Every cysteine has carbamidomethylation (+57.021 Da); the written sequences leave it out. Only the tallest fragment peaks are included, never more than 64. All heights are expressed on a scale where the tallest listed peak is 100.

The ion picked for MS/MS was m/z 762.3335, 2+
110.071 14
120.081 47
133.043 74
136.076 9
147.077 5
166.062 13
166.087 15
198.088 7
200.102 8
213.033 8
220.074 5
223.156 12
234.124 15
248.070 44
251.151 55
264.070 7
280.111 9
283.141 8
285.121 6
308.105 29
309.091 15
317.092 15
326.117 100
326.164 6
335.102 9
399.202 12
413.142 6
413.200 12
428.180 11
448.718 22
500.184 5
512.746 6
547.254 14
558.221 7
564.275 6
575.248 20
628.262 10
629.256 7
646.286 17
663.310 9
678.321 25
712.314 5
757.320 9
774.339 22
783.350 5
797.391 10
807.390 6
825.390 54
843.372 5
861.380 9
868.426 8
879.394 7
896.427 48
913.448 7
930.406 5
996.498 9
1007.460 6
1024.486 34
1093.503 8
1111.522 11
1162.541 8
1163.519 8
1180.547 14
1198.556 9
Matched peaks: y1 +F at 166.087, y2 +C at 326.117, y4 +SS at 500.184, b2 +LH at 251.151, b5 +PTD at 564.275, b6 +N at 678.321, b7 +F at 825.390, b7^2+ at 413.200, b8 +A at 896.427, b8^2+ at 448.718, b9 +Q at 1024.486, b9^2+ at 512.746, b10 +S at 1111.522, b11 +S at 1198.556, y2-H2O at 308.105, b7-H2O at 807.390, b8-NH3 at 879.394, b9-NH3 at 1007.460, b10-H2O at 1093.503, b10-H2O^2+ at 547.254, b11-H2O at 1180.547, a2 at 223.156, a7 at 797.391, a9 at 996.498, internal-AQ at 200.102, internal-SC-CO at 220.074, internal-SC at 248.070, internal-SSC-H2O at 317.092, internal-SSC at 335.102, internal-PTDN at 428.180, internal-PTDNF at 575.248, internal-PTDNFA at 646.286, imm. H at 110.071, imm. F at 120.081, imm. C(cam) at 133.043
Peptide matches:
1. LHPTDNFAQSSCF | 99%
Modified residues: only the fixed ones; Calculated mass: 1522.6511 Da; Mass error: +0.9 ppm; Intensity explained: 76%; Bond coverage: 9 of 12; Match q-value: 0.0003; Protein: Phenazine biosynthesis-like domain-containing protein (PBLD, P30039); Protein's organism: Homo sapiens; Cleavage: one end was not made by the enzyme; Stretches of unproven order: L1-H2, P3-D5

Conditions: In terms of species, the sample is from Homo sapiens. Recorded for this sample: material: laser-microdissected kidney biopsy tissue (FFPE); clinical group: idiopathic nephrotic syndrome. Protease for the digest: trypsin. Instrument used: Orbitrap Exploris 480. Fragmentation used: HCD.